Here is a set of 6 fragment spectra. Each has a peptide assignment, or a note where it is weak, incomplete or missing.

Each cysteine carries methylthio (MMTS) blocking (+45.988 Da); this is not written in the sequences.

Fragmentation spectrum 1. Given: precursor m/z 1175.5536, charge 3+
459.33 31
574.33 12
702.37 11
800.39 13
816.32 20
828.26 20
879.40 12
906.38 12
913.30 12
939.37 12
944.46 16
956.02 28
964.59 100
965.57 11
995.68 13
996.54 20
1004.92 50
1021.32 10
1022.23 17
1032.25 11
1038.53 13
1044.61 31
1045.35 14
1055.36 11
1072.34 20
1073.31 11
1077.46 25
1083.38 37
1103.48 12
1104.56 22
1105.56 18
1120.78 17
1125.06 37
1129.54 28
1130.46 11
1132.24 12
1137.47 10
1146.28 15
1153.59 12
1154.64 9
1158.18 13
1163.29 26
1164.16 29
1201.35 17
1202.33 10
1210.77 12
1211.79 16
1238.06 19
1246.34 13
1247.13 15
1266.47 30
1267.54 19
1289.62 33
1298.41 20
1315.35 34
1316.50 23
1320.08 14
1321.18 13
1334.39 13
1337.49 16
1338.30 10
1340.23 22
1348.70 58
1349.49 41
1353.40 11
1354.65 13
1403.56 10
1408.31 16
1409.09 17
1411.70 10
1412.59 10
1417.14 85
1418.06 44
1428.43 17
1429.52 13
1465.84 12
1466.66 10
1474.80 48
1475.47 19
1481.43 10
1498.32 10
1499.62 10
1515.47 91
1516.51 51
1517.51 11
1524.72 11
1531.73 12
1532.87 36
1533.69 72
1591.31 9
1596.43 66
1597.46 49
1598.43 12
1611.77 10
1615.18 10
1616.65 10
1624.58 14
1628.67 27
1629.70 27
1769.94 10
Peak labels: 459.33 [y4], 574.33 [y5], 702.37 [y7], 816.32 [y8], 828.26 [b7], 944.46 [y9], 964.59 [y18++], 1004.92 [b18++], 1032.25 [b9], 1055.36 [y10-NH3], 1072.34 [y10], 1073.31 [y10 iso1], 1083.38 [y30+++], 1103.48 [b10], 1129.54 [y21++], 1201.35 [y11], 1202.33 [y11 iso1], 1210.77 [y22++], 1246.34 [y23++], 1266.47 [b11], 1267.54 [b11 iso1], 1298.41 [y12-NH3], 1315.35 [y12], 1316.50 [y12 iso1], 1320.08 [y24++], 1348.70 [y25++], 1353.40 [b12], 1354.65 [b24++], 1411.70 [b25++], 1417.14 [y26++], 1428.43 [y13], 1429.52 [y13 iso1], 1474.80 [y27++], 1475.47 [b27++], 1481.43 [b13], 1515.47 [y14], 1516.51 [y14 iso1], 1533.69 [b28++], 1596.43 [b14], 1597.46 [b14 iso1], 1624.58 [y30++], 1628.67 [y15], 1629.70 [y15 iso1]
Candidate peptides:
- IYDAIDHGFAYSQDGNKISLNEQQNGADNLGR picked at isotope +1, 95%
Molecular formula: C150H227N45O54

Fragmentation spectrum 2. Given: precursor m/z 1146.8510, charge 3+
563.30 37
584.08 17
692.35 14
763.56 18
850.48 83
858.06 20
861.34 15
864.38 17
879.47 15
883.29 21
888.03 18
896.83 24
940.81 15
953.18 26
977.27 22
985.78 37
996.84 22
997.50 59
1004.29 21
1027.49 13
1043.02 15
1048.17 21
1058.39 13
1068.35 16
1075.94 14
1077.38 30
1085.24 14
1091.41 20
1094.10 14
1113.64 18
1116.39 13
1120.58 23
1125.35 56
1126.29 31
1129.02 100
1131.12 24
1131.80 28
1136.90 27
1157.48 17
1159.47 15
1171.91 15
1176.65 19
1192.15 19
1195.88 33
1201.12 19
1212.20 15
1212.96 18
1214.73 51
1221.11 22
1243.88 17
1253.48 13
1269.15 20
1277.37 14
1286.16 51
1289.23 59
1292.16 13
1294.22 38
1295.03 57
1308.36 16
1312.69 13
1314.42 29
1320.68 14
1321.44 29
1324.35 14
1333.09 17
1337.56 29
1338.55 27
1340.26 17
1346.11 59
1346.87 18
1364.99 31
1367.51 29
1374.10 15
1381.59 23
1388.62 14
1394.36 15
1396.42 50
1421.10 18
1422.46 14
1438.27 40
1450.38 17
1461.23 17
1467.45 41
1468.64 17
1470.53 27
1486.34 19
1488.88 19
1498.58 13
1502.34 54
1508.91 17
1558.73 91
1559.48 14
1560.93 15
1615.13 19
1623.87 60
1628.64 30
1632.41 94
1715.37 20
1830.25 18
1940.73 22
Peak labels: 563.30 [y4], 692.35 [y5], 763.56 [y6], 850.48 [y7], 858.06 [y14++], 985.78 [y16++], 997.50 [y8], 1027.49 [b17-H2O++], 1125.35 [y9], 1126.29 [y9 iso1], 1131.80 [y18++], 1157.48 [b19++], 1159.47 [b10-H2O], 1195.88 [y19++], 1253.48 [y10], 1286.16 [b21-H2O++], 1289.23 [y21++], 1295.03 [b21++], 1364.99 [b23-H2O++], 1367.51 [y11], 1374.10 [b23++], 1470.53 [y24++], 1498.58 [y12], 1502.34 [b25++], 1623.87 [b27-H2O++], 1632.41 [b27++], 1940.73 [b16]
Candidate peptides:
- IQEQFTN[Deamidated]GEEYQQQSEMNQQFSAEQIFR, 35%
- IQEQFTNGEEYQQQSEMNQQFSAEQIFR picked at isotope +1, 35%
- IQ[Deamidated]EQFTNGEEYQQQSEMNQQFSAEQIFR, 5%
- IQEQ[Deamidated]FTNGEEYQQQSEMNQQFSAEQIFR, 5%
Deamidation and a 13C precursor both add about 1 Da.

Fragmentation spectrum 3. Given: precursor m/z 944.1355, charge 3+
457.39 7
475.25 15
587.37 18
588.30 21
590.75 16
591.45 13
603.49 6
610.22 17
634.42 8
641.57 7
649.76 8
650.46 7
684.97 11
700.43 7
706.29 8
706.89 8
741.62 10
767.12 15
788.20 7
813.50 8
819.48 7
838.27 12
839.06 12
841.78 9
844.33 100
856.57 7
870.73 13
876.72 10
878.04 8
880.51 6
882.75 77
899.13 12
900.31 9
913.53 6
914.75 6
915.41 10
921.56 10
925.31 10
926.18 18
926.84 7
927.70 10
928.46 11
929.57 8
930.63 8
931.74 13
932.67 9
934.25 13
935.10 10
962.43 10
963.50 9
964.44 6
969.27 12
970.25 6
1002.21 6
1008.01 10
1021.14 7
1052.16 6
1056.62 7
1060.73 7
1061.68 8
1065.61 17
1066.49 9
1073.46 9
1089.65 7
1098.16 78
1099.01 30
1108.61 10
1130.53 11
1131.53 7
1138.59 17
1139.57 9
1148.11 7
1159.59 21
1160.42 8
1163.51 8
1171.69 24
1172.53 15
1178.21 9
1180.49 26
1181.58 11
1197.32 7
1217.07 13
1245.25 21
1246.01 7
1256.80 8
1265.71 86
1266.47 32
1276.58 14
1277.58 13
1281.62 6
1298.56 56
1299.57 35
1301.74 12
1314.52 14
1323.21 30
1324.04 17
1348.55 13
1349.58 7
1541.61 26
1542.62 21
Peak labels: 641.57 [y12++], 684.97 [y13++], 700.43 [b7], 741.62 [y14++], 841.78 [y16++], 844.33 [y23+++], 882.75 [y24+++], 915.41 [y17++], 1008.01 [y18++], 1065.61 [y19++ or y10-H2O], 1130.53 [b10-H2O], 1131.53 [b10-H2O iso1], 1159.59 [y21++], 1180.49 [y11], 1181.58 [y11 iso1], 1217.07 [y22++], 1265.71 [y23++], 1281.62 [y12], 1323.21 [y24++], 1348.55 [b12], 1349.58 [b12 iso1]
Candidate peptides:
- IADPDGMDWFSIISTPNPVFTHLAGK picked at isotope +1, 99%
Molecular formula: C130H193N31O38S

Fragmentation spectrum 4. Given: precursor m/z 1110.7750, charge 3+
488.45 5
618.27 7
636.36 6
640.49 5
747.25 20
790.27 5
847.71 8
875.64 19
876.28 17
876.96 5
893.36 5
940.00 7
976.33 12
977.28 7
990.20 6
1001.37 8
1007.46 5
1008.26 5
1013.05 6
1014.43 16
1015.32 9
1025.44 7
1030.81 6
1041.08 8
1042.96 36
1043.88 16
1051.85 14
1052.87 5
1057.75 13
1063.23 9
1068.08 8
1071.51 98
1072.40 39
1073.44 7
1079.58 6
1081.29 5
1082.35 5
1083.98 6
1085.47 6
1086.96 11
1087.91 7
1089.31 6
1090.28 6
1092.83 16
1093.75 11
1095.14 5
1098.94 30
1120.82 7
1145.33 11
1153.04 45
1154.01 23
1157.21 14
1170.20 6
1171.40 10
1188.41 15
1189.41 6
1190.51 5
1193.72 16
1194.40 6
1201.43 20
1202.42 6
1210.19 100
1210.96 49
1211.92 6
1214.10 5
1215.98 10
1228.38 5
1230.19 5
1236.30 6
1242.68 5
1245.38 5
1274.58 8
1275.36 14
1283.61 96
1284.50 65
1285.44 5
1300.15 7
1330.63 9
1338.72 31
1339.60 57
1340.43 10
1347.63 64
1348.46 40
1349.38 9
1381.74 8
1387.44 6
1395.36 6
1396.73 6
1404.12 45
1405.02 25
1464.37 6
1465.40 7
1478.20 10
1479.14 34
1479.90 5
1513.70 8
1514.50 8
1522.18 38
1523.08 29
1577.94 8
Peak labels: 618.27 [b6-H2O], 636.36 [b6], 747.25 [y6], 847.71 [y14++], 876.28 [y15++ or b16++], 940.00 [y16++], 976.33 [y8], 977.28 [y8 iso1], 1007.46 [b9-H2O], 1014.43 [y17++], 1025.44 [b9], 1042.96 [y18++], 1071.51 [y19++], 1086.96 [y28+++], 1153.04 [y20++], 1171.40 [b10-NH3], 1188.41 [b10], 1189.41 [b10 iso1], 1210.19 [y21++], 1245.38 [b11], 1283.61 [y22++], 1347.63 [y23++], 1404.12 [y24++], 1522.18 [y26++], 1577.94 [b28++ or y27-NH3++]
Candidate peptides:
- ASQSCIQFNYGGCQGNDNNFLTQSACHQR picked at isotope +1, 99%
Molecular formula: C133H201N43O46S6

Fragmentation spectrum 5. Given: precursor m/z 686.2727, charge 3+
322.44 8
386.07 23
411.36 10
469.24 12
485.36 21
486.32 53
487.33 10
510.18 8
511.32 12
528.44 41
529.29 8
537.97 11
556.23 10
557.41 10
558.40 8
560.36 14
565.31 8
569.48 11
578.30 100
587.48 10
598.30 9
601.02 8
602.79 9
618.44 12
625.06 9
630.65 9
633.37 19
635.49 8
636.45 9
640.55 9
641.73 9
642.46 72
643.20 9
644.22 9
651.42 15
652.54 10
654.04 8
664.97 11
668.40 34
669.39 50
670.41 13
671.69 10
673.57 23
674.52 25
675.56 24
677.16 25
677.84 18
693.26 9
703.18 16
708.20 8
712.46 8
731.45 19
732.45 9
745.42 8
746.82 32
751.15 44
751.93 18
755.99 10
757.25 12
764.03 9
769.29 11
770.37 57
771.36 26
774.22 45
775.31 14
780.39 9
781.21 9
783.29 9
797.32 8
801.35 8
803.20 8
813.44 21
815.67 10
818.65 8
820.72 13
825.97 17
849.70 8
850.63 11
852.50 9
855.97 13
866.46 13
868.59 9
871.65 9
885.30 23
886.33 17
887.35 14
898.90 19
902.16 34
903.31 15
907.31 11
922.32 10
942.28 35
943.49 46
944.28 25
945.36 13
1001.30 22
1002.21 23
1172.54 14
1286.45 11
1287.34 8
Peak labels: 510.18 [y4], 528.44 [y9++], 556.23 [b5], 601.02 [y10-H2O++], 751.15 [y13++], 770.37 [y6], 771.36 [y6 iso1], 774.22 [b14++], 781.21 [b7], 885.30 [y7], 942.28 [y8], 943.49 [y16++], 1001.30 [b9], 1286.45 [b12], 1287.34 [b12 iso1]
Candidate peptides:
- AVCSCPQGYLGDPYVSCR picked at isotope +1, 90%
- AVCSCPQ[Deamidated]GYLGDPYVSCR, 5%
Deamidation and a 13C precursor both add about 1 Da.
Molecular formula: C84H130N22O26S6

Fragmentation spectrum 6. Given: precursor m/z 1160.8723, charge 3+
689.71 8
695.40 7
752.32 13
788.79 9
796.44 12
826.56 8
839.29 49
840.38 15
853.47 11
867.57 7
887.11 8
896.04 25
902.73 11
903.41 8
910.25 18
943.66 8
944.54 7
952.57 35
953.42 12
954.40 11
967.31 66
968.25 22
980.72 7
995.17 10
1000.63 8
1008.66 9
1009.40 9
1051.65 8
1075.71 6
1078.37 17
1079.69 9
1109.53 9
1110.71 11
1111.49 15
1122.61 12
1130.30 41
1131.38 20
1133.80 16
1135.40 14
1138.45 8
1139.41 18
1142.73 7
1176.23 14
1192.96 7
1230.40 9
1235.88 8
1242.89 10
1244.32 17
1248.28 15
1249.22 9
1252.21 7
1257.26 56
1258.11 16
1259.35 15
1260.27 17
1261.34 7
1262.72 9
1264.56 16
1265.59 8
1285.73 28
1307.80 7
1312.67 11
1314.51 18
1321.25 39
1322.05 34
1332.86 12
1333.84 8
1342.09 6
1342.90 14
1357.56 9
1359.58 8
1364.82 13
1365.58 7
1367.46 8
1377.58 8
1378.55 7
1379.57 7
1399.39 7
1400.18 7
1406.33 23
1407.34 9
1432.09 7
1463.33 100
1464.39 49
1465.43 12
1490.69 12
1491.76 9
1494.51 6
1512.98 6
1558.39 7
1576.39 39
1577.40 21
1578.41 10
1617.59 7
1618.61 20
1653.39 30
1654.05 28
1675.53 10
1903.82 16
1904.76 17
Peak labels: 752.32 [y6], 788.79 [y14++], 796.44 [b7], 839.29 [y7], 840.38 [y7 iso1], 853.47 [b8], 867.57 [b17++], 902.73 [b18++], 910.25 [y8], 952.57 [b19++], 967.31 [y9], 968.25 [y9 iso1], 995.17 [y18++], 1009.40 [b20++], 1078.37 [b11], 1130.30 [y10], 1131.38 [y10 iso1], 1135.40 [b12], 1257.26 [b24++], 1264.56 [b13], 1285.73 [b25++], 1321.25 [b26++], 1342.90 [y26++], 1359.58 [b14-H2O], 1364.82 [b27++], 1377.58 [b14], 1378.55 [b14 iso1], 1399.39 [y27++], 1406.33 [y12], 1407.34 [y12 iso1], 1463.33 [y13], 1464.39 [y13 iso1], 1490.69 [b15], 1491.76 [b15 iso1], 1494.51 [b29-H2O++], 1558.39 [y14-H2O], 1576.39 [y14], 1577.40 [y14 iso1], 1617.59 [b31++], 1653.39 [b32++], 1675.53 [y15], 1903.82 [b19], 1904.76 [b19 iso1]
Candidate peptides:
- LLGCHIIGPGAGELINEAVLGM[Oxidation]EYGASCEDIAR picked at isotope +1, 90%
- LLGCHIIGPGAGELIN[Deamidated]EAVLGM[Oxidation]EYGASCEDIAR, 10%
Deamidation and a 13C precursor both add about 1 Da.
Molecular formula: C147H239N39O48S5

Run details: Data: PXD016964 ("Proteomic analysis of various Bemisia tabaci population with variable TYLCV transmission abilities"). The origin of the sample is Bemisia tabaci. Sample details: material: whole adult insects; medium: cotton seedlings. enzyme=trypsin. Run on LTQ Orbitrap Velos. Expect fragment mass errors of up to 0.5 m/z.